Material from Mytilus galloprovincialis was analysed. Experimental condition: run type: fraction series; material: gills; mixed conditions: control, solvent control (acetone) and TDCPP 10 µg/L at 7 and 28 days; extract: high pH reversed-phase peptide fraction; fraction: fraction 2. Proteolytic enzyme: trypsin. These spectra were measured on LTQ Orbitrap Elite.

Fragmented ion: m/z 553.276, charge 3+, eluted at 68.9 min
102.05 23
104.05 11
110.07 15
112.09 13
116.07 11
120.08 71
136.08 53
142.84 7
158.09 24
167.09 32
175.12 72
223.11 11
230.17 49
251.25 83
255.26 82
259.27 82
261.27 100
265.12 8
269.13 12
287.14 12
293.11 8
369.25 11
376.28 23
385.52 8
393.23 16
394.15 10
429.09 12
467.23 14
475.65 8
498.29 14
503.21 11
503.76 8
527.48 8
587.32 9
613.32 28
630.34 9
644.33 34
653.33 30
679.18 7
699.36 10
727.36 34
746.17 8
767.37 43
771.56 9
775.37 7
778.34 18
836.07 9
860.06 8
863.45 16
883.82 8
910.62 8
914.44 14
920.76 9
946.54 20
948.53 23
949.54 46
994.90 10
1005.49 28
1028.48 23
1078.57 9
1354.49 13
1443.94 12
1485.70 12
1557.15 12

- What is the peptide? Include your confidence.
  [TMT6plex]-REDNFNVSYER (very strong, 99%)

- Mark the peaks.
  y1 +R (175.12); y3 +YE (467.23); y5 +VS (653.33); y6 +N (767.37); y7 +F (914.44); y8 +N (1028.48); b3 +[TMT6plex]-RED (630.34); b6 +NFN (1005.49); y1-NH3 (158.09); y2-NH3 (287.14); b2-NH3 (498.29); b3-NH3 (613.32); b4-NH3 (727.36); imm E (102.05); imm R-NH3 (112.09); imm F (120.08); imm Y (136.08); whole tag (230.17)

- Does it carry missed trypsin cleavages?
  The number of missed sites is 1: after R1.